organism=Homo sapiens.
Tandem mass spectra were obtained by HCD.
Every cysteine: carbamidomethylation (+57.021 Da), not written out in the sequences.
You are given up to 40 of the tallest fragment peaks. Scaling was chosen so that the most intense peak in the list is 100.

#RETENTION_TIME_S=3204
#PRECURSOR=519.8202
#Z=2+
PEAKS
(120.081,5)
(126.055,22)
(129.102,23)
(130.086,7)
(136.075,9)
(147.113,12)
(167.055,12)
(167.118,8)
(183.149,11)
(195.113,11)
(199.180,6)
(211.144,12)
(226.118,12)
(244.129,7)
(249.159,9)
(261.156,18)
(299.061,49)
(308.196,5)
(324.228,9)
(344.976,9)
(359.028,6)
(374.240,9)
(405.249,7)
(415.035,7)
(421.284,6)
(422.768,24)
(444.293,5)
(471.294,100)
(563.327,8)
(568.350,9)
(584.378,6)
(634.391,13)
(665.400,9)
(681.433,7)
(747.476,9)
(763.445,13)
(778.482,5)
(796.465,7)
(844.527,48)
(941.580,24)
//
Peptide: PPPLLFLNK, probability 99%
Modifications: none
Monoisotopic mass: 1037.6274 Da
Mass error: -1.4 ppm
Organism: Homo sapiens
Measured neutral mass: 1037.626 Da
Explained peaks:
471.29 y8(2+)
844.53 y7
941.58 y8
422.77 y7(2+)
129.10 y1-H2O
261.16 y2
634.39 y5
147.11 y1
211.14 int(PL)
183.15 int(PL-CO)
195.11 b2
747.48 y6
374.24 y3
324.23 int(PLL)
665.40 b6
568.35 int(PPLLF)
167.12 a2
130.09 y1-NH3
405.25 b4
681.43 int(PPLLFL)
244.13 y2-NH3
421.28 int(PPLL)
584.38 int(PLLFL)
778.48 b7
308.20 int(PPL)
120.08 Imm-F